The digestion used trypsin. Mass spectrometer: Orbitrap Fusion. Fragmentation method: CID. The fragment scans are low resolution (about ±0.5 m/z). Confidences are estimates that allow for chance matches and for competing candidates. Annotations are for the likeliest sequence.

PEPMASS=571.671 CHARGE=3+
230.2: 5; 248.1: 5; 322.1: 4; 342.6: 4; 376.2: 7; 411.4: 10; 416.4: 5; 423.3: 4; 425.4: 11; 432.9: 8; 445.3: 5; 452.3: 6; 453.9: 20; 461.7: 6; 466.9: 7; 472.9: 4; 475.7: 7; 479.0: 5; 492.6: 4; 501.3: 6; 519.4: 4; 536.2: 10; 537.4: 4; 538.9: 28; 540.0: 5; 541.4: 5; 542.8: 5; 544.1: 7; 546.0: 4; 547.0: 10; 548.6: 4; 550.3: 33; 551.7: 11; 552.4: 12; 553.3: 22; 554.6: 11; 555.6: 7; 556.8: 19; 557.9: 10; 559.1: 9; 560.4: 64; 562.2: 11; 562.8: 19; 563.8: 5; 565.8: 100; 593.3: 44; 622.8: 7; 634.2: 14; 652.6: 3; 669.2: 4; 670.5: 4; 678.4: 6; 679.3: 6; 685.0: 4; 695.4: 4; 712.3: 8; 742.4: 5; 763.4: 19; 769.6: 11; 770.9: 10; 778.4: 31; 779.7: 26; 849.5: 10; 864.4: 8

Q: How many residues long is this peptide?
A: 10 residues.

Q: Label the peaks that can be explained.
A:
376.2  y1
536.2  y2
593.3  y3
763.4  y4
864.4  y5
432.9  y5++
501.3  y6++
712.3  b4
849.5  b5
425.4  b5++
695.4  b4-NH3
537.4  y2 M+1

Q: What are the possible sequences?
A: [+229.1629]-RVVQHTK[+42.0106]GC[+57.0215]K[+229.1629] (0.99)

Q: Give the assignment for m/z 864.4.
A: At m/z 864.4 the ion is y5, which denotes the last 5 residues (TKGCK), charge 1+.